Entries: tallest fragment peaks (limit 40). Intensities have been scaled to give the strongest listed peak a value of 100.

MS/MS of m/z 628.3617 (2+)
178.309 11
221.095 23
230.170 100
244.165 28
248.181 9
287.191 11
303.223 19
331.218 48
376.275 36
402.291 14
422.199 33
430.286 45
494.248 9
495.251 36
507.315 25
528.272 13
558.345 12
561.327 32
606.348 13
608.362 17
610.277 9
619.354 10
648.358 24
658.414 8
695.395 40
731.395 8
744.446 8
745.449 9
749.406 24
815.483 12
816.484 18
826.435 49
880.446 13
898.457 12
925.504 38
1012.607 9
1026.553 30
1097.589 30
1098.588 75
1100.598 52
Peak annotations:
y1 +K(+229.16): 376.28
y2 +M: 507.32
y3 +T: 608.36
y4 +S: 695.40
y5 +M: 826.44
y6 +V: 925.50
b1 +(+229.16)-T: 331.22
b2 +V: 430.29
b3 +M: 561.33
b4 +S: 648.36
b5 +T: 749.41
b6 +M: 880.45
b5-H2O: 731.40
a1: 303.22
a2: 402.29
parent-H2O++: 619.35
intact tag: 230.17
Top hit: (+229.16)-TVMSTMK(+229.16), probability 99%
Molecular formula: C48[13C]8H100N10[15N]2O15S2 | Calculated mass: 1254.7082 Da | Mass error: +0.5 ppm | Organism: Mus musculus | Measured neutral mass: 1254.709 Da | Order taken from the database: none

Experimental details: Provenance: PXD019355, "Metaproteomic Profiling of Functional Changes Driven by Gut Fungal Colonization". The sample was obtained from Mus musculus. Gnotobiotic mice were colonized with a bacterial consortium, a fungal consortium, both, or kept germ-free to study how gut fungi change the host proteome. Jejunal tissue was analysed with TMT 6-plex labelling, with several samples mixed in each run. Conditions of this sample: material: jejunal tissue. Cleavage enzyme: trypsin. Measured on Orbitrap Fusion Lumos (HCD).